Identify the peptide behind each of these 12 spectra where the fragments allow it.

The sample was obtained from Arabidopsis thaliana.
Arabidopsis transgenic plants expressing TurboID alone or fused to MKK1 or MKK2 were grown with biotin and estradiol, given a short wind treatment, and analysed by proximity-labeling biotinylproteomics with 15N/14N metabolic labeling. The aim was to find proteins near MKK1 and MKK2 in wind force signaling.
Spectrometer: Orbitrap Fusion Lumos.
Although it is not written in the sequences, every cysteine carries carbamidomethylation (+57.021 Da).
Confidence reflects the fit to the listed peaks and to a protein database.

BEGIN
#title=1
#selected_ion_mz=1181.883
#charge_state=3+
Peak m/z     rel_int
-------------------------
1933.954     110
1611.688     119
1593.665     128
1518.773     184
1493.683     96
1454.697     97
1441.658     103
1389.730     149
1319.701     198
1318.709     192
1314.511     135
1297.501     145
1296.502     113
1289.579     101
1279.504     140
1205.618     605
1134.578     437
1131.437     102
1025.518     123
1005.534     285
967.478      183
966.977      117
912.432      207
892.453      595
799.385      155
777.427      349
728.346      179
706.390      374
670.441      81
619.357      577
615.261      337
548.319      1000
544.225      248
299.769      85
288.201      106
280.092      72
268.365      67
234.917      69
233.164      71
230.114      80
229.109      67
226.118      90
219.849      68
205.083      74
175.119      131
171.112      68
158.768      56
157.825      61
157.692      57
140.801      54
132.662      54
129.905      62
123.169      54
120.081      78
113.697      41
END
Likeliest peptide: unknown

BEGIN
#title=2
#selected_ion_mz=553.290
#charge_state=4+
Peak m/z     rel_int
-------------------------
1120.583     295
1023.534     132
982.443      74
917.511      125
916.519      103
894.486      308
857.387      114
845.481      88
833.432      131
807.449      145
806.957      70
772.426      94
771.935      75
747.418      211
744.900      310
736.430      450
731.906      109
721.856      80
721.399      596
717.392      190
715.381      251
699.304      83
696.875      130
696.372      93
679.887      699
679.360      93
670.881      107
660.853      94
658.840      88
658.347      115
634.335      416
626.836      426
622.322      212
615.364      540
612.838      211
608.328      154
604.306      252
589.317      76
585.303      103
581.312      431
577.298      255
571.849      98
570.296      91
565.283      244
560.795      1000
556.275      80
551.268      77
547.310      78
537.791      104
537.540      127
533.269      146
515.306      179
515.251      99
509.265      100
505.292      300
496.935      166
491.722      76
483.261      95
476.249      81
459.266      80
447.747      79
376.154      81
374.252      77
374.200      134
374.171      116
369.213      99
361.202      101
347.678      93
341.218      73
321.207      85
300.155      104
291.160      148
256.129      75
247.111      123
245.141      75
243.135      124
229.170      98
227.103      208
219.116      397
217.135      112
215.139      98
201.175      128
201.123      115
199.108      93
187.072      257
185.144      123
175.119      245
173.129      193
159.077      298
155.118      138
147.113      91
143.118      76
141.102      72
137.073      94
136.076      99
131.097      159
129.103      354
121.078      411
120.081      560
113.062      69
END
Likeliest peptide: M(+15.99)VEAKFPASLPEFLEMAKR
P(correct): 99%
Calculated mass: 2209.1275 Da | Backbone bonds with an ion: 13 of 18 | Residues the ladder does not order: M1-V2, A4-F6, S9-L10, A17-K18
Peak assignments: 175.12 is y1+, 374.25 is y3+, 505.29 is y4+, 634.34 is y5+, 747.42 is y6+, 894.49 is y7+, 447.75 is y7++, 1023.53 is y8+, 1120.58 is y9+, 560.80 is y9++, 660.85 is y11++, 696.37 is y12++, 744.90 is y13++, 496.94 is y13+++, 247.11 is b2+, 376.15 is b3+, 608.33 is y10-H2O++, 658.35 is b6-CH4SO+, 585.30 is b11-H2O++, 219.12 is a2+, 256.13 is internal PAS, 300.16 is internal VEA, 369.21 is internal PASL, 374.17 is internal PEF, 476.25 is internal EAKF, 120.08 is Imm-F, 696.88 is y12++ isotope

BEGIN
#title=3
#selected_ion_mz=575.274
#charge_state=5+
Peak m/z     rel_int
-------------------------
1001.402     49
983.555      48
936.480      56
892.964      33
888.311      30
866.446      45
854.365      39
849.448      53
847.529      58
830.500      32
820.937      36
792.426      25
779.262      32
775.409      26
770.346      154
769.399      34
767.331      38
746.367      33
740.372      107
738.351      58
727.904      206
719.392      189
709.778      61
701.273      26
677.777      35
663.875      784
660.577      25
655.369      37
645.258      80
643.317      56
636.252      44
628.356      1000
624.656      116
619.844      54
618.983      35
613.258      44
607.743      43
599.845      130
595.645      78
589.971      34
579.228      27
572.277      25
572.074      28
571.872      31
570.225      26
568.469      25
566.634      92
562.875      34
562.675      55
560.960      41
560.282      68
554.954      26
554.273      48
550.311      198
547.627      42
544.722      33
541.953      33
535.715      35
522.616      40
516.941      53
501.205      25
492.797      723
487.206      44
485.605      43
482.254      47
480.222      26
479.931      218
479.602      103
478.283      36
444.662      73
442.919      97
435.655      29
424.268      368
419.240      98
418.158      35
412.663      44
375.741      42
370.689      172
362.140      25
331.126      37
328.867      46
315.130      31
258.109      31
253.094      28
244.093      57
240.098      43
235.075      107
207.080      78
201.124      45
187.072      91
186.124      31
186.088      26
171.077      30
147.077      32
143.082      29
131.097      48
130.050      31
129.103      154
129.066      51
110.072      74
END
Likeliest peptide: M(+15.99)SGQESHDISSGGEQAGVDHPPPRKPR
P(correct): 99%
Calculated mass: 2871.3318 Da | Backbone bonds with an ion: 15 of 26 | Residues the ladder does not order: M1-S2, G3-D8, P22-R27
Peak assignments: 375.74 is y6++, 847.53 is y7+, 424.27 is y7++, 492.80 is y8++, 328.87 is y8+++, 550.31 is y9++, 599.85 is y10++, 628.36 is y11++, 419.24 is y11+++, 663.88 is y12++, 442.92 is y12+++, 727.90 is y13++, 485.61 is y13+++, 792.43 is y14++, 820.94 is y15++, 547.63 is y15+++, 849.45 is y16++, 566.63 is y16+++, 892.96 is y17++, 595.65 is y17+++, 936.48 is y18++, 624.66 is y18+++, 235.08 is b2+, 888.31 is b8+, 444.66 is b8++, 1001.40 is b9+, 501.21 is b9++, 544.72 is b10++, 645.26 is b13++, 709.78 is b14++, 830.50 is y7-NH3+, 619.84 is y11-NH3++, 719.39 is y13-NH3++, 171.08 is b2-CH4SO+, 435.66 is b8-H2O++, 535.72 is b10-H2O++, 579.23 is b11-H2O++, 607.74 is b12-H2O++, 701.27 is b14-NH3++, 207.08 is a2+, 571.87 is parent-NH3^5, 129.07 is internal AG, 186.09 is internal GQ, 187.07 is internal GE, 201.12 is internal IS, 240.10 is internal QE-H2O, 244.09 is internal GGE, 253.09 is internal HD, 258.11 is internal QE, 315.13 is internal GQE, 331.13 is internal SGGE, 110.07 is Imm-H, 572.07 is parent-NH3^5 isotope, 572.28 is parent-NH3^5 2nd isotope

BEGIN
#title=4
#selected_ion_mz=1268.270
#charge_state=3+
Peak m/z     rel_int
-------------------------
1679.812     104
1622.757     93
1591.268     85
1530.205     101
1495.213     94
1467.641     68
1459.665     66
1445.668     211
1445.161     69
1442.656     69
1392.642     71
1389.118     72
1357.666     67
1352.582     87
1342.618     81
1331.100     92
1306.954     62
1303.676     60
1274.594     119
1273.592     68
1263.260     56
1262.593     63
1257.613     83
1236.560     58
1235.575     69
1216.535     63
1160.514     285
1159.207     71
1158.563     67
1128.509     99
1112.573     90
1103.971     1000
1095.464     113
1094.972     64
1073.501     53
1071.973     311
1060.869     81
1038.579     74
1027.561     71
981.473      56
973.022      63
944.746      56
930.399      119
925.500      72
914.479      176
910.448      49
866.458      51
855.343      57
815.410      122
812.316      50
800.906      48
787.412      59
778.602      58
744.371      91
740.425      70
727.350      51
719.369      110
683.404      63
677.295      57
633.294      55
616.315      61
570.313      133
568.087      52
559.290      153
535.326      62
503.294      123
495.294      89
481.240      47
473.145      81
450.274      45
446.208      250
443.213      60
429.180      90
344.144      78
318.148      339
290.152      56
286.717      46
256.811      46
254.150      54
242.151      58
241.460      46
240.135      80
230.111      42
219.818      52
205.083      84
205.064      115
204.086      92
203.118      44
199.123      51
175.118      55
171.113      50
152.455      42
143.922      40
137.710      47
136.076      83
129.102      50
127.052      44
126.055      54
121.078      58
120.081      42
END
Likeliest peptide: M(+15.99)GLQLGQAVLDDLLIPSYSFTGDHSM(+15.99)FDTDTVQR
P(correct): 99%
Calculated mass: 3801.7866 Da | Backbone bonds with an ion: 20 of 33 | Residues the ladder does not order: M1-G2, P16-Y18, S19-D23, H24-S25, F27-D28, T29-D30, T31-Q33
Peak assignments: 175.12 is y1+, 503.29 is y4+, 719.37 is y6+, 981.47 is y8+, 1128.51 is y9+, 1352.58 is y11+, 930.40 is y16++, 1103.97 is y19++, 1160.51 is y20++, 1273.59 is y22++, 1331.10 is y23++, 1445.16 is y25++, 1530.21 is y27++, 1622.76 is y29++, 205.06 is b2+, 318.15 is b3+, 446.21 is b4+, 559.29 is b5+, 616.32 is b6+, 744.37 is b7+, 815.41 is b8+, 914.48 is b9+, 1027.56 is b10+, 1257.61 is b12+, 1071.97 is y19-CH4SO++, 1094.97 is y19-H2O++, 1095.46 is y19-NH3++, 254.15 is b3-CH4SO+, 429.18 is b4-NH3+, 495.29 is b5-CH4SO+, 727.35 is b7-NH3+, 290.15 is a3+, 787.41 is a8+, 1262.59 is parent-NH3+++, 171.11 is internal GL, 242.15 is internal LQ, 344.14 is internal LDD, 443.21 is internal VLDD, 120.08 is Imm-F, 136.08 is Imm-Y, 1445.67 is y25++ isotope

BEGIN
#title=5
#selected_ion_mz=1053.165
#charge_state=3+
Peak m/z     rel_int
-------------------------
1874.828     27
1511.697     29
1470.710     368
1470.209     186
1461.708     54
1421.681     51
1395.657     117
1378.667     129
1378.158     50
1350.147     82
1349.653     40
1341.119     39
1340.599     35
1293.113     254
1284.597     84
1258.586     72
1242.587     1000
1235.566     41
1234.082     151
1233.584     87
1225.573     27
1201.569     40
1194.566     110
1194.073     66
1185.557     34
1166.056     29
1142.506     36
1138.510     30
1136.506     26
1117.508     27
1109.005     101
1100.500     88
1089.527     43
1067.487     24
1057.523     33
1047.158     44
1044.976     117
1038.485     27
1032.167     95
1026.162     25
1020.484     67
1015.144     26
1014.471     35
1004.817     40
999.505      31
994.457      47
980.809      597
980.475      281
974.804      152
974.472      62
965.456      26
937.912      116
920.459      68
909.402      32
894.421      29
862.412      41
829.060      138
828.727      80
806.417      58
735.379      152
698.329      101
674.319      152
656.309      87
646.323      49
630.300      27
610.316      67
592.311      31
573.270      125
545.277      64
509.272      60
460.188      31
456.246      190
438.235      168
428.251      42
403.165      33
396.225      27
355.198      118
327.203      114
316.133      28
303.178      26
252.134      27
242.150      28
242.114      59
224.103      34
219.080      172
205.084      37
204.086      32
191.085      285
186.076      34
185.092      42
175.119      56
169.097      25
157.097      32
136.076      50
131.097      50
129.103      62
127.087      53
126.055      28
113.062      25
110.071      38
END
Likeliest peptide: M(+15.99)APSGLTPGIQTLGGYSDHGGSHNAPSTFGAR
P(correct): 99%
Calculated mass: 3156.4683 Da | Backbone bonds with an ion: 20 of 31 | Residues the ladder does not order: M1-A2, P8-I10, G15-D18, G21-S22, P26-F29, G30-A31
Peak assignments: 175.12 is y1+, 303.18 is y3+, 735.38 is y7+, 806.42 is y8+, 920.46 is y9+, 1057.52 is y10+, 1201.57 is y12+, 1258.59 is y13+, 1395.66 is y14+, 698.33 is y14++, 909.40 is y18++, 1874.83 is y19+, 937.91 is y19++, 994.46 is y20++, 1044.98 is y21++, 1109.01 is y22++, 1242.59 is y25++, 1293.11 is y26++, 1349.65 is y27++, 1378.16 is y28++, 1421.68 is y29++, 1470.21 is y30++, 980.48 is y30+++, 219.08 is b2+, 316.13 is b3+, 403.17 is b4+, 460.19 is b5+, 573.27 is b6+, 674.32 is b7+, 1100.50 is y22-NH3++, 1185.56 is y24-NH3++, 1233.58 is y25-H2O++, 1234.08 is y25-NH3++, 1284.60 is y26-NH3++, 252.13 is b3-CH4SO+, 509.27 is b6-CH4SO+, 610.32 is b7-CH4SO+, 656.31 is b7-H2O+, 191.09 is a2+, 545.28 is a6+, 646.32 is a7+, 1047.16 is parent-H2O+++, 157.10 is internal PS-CO, 169.10 is internal AP, 185.09 is internal PS, 224.10 is internal PSG-H2O, 242.11 is internal PSG, 242.15 is internal IQ, 355.20 is internal PSGL, 396.23 is internal PGIQ, 456.25 is internal PSGLT, 110.07 is Imm-H, 136.08 is Imm-Y, 980.81 is y30+++ isotope, 1350.15 is y27++ isotope, 1378.67 is y28++ isotope, 1470.71 is y30++ isotope

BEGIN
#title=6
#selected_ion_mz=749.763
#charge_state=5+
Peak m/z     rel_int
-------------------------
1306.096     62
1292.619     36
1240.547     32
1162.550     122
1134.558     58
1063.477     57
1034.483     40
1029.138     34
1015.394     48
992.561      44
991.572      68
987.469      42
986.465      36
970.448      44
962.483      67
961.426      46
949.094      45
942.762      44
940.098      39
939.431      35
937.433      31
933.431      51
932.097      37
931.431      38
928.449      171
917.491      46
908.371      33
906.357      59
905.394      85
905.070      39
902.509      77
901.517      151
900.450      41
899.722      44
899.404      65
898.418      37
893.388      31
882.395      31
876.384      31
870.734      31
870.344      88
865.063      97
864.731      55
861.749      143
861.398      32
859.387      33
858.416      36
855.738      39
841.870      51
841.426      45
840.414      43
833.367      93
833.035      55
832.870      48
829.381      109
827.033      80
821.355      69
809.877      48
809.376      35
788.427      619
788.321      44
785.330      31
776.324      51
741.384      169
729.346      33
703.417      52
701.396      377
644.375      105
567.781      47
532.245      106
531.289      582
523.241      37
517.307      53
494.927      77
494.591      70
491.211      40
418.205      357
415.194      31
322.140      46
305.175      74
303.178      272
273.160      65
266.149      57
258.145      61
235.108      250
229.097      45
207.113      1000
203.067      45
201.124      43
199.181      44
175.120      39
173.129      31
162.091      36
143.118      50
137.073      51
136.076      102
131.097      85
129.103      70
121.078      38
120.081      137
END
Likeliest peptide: no peptide assigned

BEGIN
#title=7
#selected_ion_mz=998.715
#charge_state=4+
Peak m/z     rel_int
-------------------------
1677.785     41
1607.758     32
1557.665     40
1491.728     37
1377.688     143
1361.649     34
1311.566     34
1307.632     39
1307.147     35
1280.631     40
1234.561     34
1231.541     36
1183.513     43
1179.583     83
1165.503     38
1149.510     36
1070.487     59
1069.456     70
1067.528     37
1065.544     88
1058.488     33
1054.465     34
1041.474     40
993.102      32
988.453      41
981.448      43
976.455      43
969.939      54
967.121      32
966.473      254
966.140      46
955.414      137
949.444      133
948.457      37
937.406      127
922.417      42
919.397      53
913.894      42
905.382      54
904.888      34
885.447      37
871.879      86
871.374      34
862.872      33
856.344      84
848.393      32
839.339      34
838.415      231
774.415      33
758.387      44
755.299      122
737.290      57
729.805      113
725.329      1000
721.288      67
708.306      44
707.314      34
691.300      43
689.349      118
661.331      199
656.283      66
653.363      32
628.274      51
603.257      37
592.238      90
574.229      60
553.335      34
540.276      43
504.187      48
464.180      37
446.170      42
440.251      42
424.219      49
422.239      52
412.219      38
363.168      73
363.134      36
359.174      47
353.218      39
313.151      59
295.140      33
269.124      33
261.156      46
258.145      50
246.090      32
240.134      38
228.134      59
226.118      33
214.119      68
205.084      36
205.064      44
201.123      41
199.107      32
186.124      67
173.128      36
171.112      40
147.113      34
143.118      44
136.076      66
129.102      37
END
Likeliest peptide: M(+15.99)GGTTQYTVNNQM(+15.99)VNATLMNIADNPTNVQLPGM(+15.99)YNK
P(correct): 95%
Calculated mass: 3990.8220 Da | Backbone bonds with an ion: 24 of 35 | Residues the ladder does not order: M1-G2, G3-T4, M13-V14, N15-I21, A22-D23, G32-M33
Peak assignments: 147.11 is y1+, 261.16 is y2+, 424.22 is y3+, 628.27 is y5+, 725.33 is y6+, 363.17 is y6++, 838.42 is y7+, 966.47 is y8+, 1065.54 is y9+, 1179.58 is y10+, 1280.63 is y11+, 1377.69 is y12+, 689.35 is y12++, 1491.73 is y13+, 1677.79 is y15+, 205.06 is b2+, 363.13 is b4+, 464.18 is b5+, 592.24 is b6+, 755.30 is b7+, 856.34 is b8+, 955.41 is b9+, 1069.46 is b10+, 1183.51 is b11+, 1311.57 is b12+, 1557.67 is b14+, 129.10 is y1-H2O+, 661.33 is y6-CH4SO+, 708.31 is y6-NH3+, 774.42 is y7-CH4SO+, 949.44 is y8-NH3+, 446.17 is b5-H2O+, 574.23 is b6-H2O+, 691.30 is b7-CH4SO+, 737.29 is b7-H2O+, 937.41 is b9-H2O+, 1165.50 is b11-H2O+, 1041.47 is a10+, 171.11 is internal PT-CO, 173.13 is internal TV-CO, 186.12 is internal VN-CO, 199.11 is internal PT, 201.12 is internal TV, 214.12 is internal VN, 228.13 is internal NI, 246.09 is internal MN, 295.14 is internal NPT-H2O, 313.15 is internal NPT, 359.17 is internal LMN, 412.22 is internal PTNV, 504.19 is internal NNQM(+15.99), 540.28 is internal PTNVQ, 653.36 is internal PTNVQL, 136.08 is Imm-Y

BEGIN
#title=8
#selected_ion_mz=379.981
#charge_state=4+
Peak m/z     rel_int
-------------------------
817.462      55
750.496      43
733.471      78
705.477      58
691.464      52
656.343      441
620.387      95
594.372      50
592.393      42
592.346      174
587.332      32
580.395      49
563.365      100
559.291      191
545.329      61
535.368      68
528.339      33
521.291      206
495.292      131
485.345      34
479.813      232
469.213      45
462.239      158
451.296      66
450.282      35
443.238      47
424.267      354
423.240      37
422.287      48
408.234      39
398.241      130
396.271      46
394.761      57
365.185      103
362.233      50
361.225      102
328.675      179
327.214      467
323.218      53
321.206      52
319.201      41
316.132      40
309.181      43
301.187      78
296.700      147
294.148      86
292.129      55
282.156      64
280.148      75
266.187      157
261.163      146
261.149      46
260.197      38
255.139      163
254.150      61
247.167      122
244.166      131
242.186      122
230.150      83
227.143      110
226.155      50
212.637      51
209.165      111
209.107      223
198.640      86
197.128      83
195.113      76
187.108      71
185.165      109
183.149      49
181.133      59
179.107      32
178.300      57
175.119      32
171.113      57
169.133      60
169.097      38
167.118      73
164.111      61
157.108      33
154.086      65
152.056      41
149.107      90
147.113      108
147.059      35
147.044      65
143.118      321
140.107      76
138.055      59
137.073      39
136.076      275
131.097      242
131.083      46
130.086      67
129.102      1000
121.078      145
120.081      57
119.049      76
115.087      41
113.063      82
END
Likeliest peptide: GLRPPVLKPPPAM(+15.99)K
P(correct): 99%
Calculated mass: 1515.8959 Da | Backbone bonds with an ion: 12 of 13 | Residues the ladder does not order: G1-L2
Peak assignments: 147.11 is y1+, 294.15 is y2+, 365.19 is y3+, 462.24 is y4+, 559.29 is y5+, 280.15 is y5++, 656.34 is y6+, 328.68 is y6++, 171.11 is b2+, 327.21 is b3+, 164.11 is b3++, 424.27 is b4+, 212.64 is b4++, 261.16 is b5++, 620.39 is b6+, 733.47 is b7+, 479.81 is b9++, 528.34 is b10++, 129.10 is y1-H2O+, 130.09 is y1-NH3+, 230.15 is y2-CH4SO+, 301.19 is y3-CH4SO+, 398.24 is y4-CH4SO+, 495.29 is y5-CH4SO+, 592.35 is y6-CH4SO+, 587.33 is y11-NH3++, 143.12 is a2+, 396.27 is a4+, 592.39 is a6+, 705.48 is a7+, 316.13 is internal PAM(+15.99), 450.28 is internal RPPV, 535.37 is internal PPVLK

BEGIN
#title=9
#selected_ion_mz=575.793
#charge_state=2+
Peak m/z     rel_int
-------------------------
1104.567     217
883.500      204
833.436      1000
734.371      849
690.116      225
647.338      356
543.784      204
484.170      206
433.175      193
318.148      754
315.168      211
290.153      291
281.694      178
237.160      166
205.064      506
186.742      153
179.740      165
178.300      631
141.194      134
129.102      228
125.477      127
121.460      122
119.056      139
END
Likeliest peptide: not identified

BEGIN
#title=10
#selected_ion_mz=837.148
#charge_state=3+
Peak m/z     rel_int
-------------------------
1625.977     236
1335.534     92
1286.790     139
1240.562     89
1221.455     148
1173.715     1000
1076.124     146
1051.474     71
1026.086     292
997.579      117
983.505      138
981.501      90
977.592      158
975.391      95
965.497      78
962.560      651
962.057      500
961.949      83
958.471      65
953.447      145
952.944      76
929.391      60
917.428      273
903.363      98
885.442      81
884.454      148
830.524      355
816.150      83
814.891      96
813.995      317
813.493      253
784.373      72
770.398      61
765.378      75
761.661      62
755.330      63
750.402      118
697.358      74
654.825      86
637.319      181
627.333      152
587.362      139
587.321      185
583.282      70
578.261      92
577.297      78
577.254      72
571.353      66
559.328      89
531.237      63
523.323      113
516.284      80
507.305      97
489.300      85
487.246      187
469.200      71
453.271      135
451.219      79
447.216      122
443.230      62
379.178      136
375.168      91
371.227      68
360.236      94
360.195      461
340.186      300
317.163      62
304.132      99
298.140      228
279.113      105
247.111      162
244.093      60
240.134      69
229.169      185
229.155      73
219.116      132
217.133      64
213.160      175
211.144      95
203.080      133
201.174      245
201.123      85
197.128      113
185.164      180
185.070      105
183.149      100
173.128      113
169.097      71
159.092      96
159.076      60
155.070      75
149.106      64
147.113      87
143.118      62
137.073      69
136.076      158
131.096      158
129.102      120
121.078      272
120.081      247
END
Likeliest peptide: LVM(+15.99)VGAPAEPLELPVFPLIFGRK
P(correct): 99%
Calculated mass: 2508.4178 Da | Backbone bonds with an ion: 14 of 22 | Residues the ladder does not order: L1-V2, P7-E9, L11-E12, P14-V15, P17-I19, G21-R22
Peak assignments: 147.11 is y1+, 360.24 is y3+, 507.31 is y4+, 830.52 is y7+, 977.59 is y8+, 489.30 is y8++, 1173.72 is y10+, 587.36 is y10++, 1286.79 is y11+, 1625.98 is y14+, 813.49 is y14++, 962.06 is y17++, 997.58 is y18++, 1026.09 is y19++, 213.16 is b2+, 360.20 is b3+, 516.28 is b5+, 587.32 is b6+, 884.45 is b9+, 981.50 is b10+, 129.10 is y1-H2O+, 523.32 is b6-CH4SO+, 185.16 is a2+, 559.33 is a6+, 240.13 is internal APA, 298.14 is internal PAE, 304.13 is internal M(+15.99)VG, 340.19 is internal EPL, 375.17 is internal M(+15.99)VGA, 453.27 is internal PLEL, 637.32 is internal PAEPLE, 120.08 is Imm-F, 814.00 is y14++ isotope, 962.56 is y17++ isotope

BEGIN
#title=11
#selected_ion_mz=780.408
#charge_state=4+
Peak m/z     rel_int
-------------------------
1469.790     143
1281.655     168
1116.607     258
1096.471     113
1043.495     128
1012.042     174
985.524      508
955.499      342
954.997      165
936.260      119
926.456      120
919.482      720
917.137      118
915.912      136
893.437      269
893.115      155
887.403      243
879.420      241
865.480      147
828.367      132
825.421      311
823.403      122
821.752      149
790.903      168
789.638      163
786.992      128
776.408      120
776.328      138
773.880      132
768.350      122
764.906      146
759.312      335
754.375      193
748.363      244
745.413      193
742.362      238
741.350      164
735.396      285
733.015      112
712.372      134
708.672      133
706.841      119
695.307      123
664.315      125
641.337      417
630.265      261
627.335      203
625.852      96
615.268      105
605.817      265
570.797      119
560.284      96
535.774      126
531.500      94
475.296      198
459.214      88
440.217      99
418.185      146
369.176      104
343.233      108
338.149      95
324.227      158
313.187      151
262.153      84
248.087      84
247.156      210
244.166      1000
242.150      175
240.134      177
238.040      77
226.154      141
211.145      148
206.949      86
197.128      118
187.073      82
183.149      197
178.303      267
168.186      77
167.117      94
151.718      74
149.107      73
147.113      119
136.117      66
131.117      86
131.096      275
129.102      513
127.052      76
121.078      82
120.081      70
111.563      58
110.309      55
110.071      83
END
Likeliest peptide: M(+15.99)RNPDEKPLIAPEAAPSKATPSETEVVPK
P(correct): 99%
Calculated mass: 3117.6016 Da | Backbone bonds with an ion: 13 of 28 | Residues the ladder does not order: M1-N3, P4-D5, P8-I10, P12-E13, P16-T20, P21-E25
Peak assignments: 147.11 is y1+, 244.17 is y2+, 343.23 is y3+, 985.52 is y9+, 1469.79 is y14+, 735.40 is y14++, 919.48 is y18++, 955.00 is y19++, 1116.61 is y22++, 418.19 is b3+, 630.27 is b5+, 759.31 is b6+, 887.40 is b7+, 605.82 is b10++, 1281.66 is b11+, 641.34 is b11++, 754.38 is b13++, 825.42 is b15++, 893.12 is b25+++, 129.10 is y1-H2O+, 226.15 is y2-H2O+, 570.80 is y11-NH3++, 695.31 is b6-CH4SO+, 823.40 is b7-CH4SO+, 240.13 is internal AAP, 313.19 is internal PSK, 324.23 is internal PLI, 369.18 is internal APEA, 459.21 is internal ETEV, 893.44 is b25+++ isotope, 955.50 is y19++ isotope

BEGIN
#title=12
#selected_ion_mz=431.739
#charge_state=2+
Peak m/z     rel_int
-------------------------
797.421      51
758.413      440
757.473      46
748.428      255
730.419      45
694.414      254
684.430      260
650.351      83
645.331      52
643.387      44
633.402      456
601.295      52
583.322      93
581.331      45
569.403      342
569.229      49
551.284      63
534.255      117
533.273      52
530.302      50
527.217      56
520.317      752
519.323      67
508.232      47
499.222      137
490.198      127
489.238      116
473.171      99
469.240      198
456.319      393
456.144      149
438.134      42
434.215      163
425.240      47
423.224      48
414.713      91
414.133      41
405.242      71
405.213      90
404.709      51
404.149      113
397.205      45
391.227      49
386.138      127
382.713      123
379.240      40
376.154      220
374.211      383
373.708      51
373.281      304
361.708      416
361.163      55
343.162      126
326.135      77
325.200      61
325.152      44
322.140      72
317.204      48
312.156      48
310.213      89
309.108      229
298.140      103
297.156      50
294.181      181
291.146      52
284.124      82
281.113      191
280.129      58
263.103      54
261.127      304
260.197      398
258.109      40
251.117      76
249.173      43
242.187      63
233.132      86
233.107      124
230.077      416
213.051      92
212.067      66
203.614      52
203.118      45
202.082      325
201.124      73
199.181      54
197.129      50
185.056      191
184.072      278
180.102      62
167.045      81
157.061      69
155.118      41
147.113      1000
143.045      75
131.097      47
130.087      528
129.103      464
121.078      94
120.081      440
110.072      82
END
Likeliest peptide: NDLM(+15.99)ILK
P(correct): 55%
Alternative assignments: NLDM(+15.99)ILK (20%)
Peak assignments, taking the likeliest candidate: 147.11 is y1+, 260.20 is y2+, 373.28 is y3+, 520.32 is y4+, 633.40 is y5+, 317.20 is y5++, 748.43 is y6+, 230.08 is b2+, 343.16 is b3+, 490.20 is b4+, 129.10 is y1-H2O+, 130.09 is y1-NH3+, 242.19 is y2-H2O+, 456.32 is y4-CH4SO+, 569.40 is y5-CH4SO+, 684.43 is y6-CH4SO+, 730.42 is y6-H2O+, 212.07 is b2-H2O+, 213.05 is b2-NH3+, 325.15 is b3-H2O+, 326.14 is b3-NH3+, 473.17 is b4-NH3+, 202.08 is a2+, 423.22 is parent-NH3++, 374.21 is internal LM(+15.99)I, 376.15 is internal DLM(+15.99), 489.24 is internal DLM(+15.99)I